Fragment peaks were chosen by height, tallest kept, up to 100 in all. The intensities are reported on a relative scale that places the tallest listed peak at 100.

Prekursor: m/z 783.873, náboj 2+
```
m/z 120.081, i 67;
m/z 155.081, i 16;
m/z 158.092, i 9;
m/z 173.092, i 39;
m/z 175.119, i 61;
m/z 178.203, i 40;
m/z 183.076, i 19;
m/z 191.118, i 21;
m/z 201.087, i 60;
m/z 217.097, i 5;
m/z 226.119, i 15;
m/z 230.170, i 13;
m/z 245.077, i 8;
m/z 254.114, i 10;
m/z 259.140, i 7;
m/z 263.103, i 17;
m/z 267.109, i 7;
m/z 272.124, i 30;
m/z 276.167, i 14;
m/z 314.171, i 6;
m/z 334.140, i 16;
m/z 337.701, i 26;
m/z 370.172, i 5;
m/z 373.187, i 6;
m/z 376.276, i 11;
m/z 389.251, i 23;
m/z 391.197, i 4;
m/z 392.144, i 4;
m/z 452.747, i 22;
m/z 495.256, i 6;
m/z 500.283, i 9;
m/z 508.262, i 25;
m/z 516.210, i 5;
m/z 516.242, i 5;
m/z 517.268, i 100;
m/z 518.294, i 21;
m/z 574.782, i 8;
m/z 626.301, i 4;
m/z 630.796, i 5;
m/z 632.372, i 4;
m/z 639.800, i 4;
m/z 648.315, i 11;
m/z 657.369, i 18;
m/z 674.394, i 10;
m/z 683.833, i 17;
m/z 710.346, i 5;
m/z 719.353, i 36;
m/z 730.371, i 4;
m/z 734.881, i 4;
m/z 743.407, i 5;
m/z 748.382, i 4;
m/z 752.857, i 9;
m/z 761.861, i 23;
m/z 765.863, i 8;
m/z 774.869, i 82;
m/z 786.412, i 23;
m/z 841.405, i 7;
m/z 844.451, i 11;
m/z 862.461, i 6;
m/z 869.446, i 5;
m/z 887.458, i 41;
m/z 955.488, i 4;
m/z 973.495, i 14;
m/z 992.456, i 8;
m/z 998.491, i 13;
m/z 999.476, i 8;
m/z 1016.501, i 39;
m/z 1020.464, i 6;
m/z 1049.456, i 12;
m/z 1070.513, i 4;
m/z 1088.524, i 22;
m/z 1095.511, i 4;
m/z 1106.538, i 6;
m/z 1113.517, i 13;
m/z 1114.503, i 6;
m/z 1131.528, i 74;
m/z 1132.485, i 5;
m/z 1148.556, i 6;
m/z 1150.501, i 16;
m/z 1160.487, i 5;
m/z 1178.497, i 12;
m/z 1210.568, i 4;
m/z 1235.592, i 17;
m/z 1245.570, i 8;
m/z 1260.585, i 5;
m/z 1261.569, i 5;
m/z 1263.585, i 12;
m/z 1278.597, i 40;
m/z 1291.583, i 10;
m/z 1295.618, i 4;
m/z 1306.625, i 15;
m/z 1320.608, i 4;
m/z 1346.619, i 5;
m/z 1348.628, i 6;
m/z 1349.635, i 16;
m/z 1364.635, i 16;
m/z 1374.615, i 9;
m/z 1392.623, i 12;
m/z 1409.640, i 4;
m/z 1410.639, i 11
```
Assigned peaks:
120.081	imm(F)
158.092	y_1-NH3+
173.092	a_2+
175.119	y_1+
183.076	b_2-H2O+
201.087	b_2+
245.077	internal DE
254.114	b_3-H2O+
259.140	y_2-NH3+
263.103	internal FD
272.124	b_3+
276.167	y_2+
334.140	internal AFD
389.251	y_3+
392.144	internal FDE
452.747	y_7++
500.283	y_4-H2O+
508.262	y_8-H2O++
516.210	b_5-H2O+
516.242	internal ETER
517.268	y_8++
518.294	y_4+
574.782	y_9++
639.800	y_10-NH3++
648.315	y_10++
657.369	y_5-NH3+
674.394	y_5+
683.833	y_11++
710.346	y_12-H2O++
719.353	y_12++
774.869	precursor-H2O++
786.412	y_6-NH3+
887.458	y_7-NH3+
1016.501	y_8-NH3+
1049.456	b_9+
1131.528	y_9-NH3+
1148.556	y_9+
1150.501	a_10+
1160.487	b_10-H2O+
1178.497	b_10+
1263.585	a_11+
1278.597	y_10-NH3+
1291.583	b_11+
1295.618	y_10+
1349.635	y_11-NH3+
1364.635	a_12+
1374.615	b_12-H2O+
1392.623	b_12+
Hits:
* EAAFDETERELTR | very strong, 99%
Modifications: none; Explained intensity: 70%; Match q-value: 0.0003

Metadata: The sample analysed here came from Mus musculus. The sample: run type: fraction series; material: liver; genotype: Hlcs floxed; time: 24 h fasted; tmt mix: eGFP-injected control and iCre-injected Hlcs liver knockout; fraction: 5. Protease for the digest: trypsin. Mass spectrometer: Orbitrap Fusion Lumos. Fragmentation method: HCD.